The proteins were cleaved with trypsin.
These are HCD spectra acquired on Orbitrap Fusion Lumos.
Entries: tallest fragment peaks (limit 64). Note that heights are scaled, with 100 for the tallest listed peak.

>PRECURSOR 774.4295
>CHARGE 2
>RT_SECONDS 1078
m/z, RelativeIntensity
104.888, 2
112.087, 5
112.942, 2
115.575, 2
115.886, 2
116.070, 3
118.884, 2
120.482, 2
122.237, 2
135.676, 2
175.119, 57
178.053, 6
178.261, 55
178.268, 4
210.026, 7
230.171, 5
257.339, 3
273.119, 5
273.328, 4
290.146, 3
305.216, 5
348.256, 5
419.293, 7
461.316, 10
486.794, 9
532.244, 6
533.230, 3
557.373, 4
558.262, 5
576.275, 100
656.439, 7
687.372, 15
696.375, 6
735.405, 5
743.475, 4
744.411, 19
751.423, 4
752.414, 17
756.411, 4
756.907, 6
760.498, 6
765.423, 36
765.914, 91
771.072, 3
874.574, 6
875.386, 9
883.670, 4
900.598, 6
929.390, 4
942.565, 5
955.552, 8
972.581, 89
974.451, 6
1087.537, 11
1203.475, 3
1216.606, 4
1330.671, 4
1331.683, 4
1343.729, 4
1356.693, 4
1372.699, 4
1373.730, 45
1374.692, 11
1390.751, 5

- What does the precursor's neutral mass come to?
  Computed: 1546.844 Da. Method: (m/z − 1.00728) × 2.

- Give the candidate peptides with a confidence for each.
  (tmtpro)-RLVSPDGTQDR
Probability correct: 0.99

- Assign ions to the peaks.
  - y1, 175.119
- y2, 290.146
- y5, 576.275
- y8, 875.386
- y9, 974.451
- y10, 1087.537
- b1, 461.316
- b4, 760.498
- b6, 972.581
- b6^2+, 486.794
- b10, 1373.730
- b10^2+, 687.372
- y2-NH3, 273.119
- y5-H2O, 558.262
- b2-NH3, 557.373
- b3-NH3, 656.439
- b4-NH3, 743.475
- b6-NH3, 955.552
- parent-H2O^2+, 765.423
- parent-NH3^2+, 765.914
- imm(R-NH3), 112.087
- intact tag, 305.216

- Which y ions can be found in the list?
  y1, y2, y5, y8, y9 and y10.